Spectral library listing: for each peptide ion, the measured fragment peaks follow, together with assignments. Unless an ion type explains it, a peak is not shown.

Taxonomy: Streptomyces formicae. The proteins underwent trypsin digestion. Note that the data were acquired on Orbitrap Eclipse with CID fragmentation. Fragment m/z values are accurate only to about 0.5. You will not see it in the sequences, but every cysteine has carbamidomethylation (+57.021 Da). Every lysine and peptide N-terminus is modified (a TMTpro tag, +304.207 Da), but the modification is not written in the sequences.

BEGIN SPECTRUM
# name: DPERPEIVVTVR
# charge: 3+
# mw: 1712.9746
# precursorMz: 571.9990
Mass, Relative, assignment
401.66, 3, b4++
420.26, 55, b1
421.22, 4, b1 13C
514.68, 3, b6++
534.79, 3, y9++
647.86, 100, y11++
720.82, 3, b10++
912.56, 3, y8
END SPECTRUM
Estimated confidence: 95%